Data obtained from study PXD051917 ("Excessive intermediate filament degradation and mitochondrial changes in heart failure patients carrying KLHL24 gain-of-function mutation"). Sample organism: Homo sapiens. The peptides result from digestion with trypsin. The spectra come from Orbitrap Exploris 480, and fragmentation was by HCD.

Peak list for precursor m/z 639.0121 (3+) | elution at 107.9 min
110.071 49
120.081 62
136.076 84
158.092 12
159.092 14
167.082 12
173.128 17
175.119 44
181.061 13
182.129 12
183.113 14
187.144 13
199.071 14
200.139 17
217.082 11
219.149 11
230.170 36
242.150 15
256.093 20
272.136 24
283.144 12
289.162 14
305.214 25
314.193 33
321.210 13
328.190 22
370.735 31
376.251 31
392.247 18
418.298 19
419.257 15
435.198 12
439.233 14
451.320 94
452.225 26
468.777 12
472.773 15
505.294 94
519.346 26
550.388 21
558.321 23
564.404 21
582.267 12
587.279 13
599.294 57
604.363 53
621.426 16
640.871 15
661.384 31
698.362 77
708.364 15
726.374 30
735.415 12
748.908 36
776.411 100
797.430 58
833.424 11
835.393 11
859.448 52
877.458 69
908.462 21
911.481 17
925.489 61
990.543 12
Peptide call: [TMTpro]-AEVGDTIQVVFYNR (99%)
Modified residues: a TMTpro tag on the N-terminus | Elemental formula: C80[13C]7H136N20[15N]2O26 | Intensity explained: 57% | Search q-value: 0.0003 | Organism: Homo sapiens | Stretches of unproven order: none
Matched peaks:
  776.411 b5
  505.294 b2
  136.076 imm Y
  698.362 y5
  877.458 b6
  120.081 imm F
  925.489 y7
  797.430 y6
  599.294 y4
  604.363 b3
  859.448 b6-H2O
  175.119 y1
  376.251 b1
  661.384 b4
  452.225 y3
  305.214 tag ion
  272.136 y2-NH3
  908.462 y7-NH3
  242.150 int(IQ)
  289.162 y2
  199.071 int(DT-H2O)
  435.198 y3-NH3
  582.267 y4-NH3
  158.092 y1-NH3
  990.543 b7
  217.082 int(DT)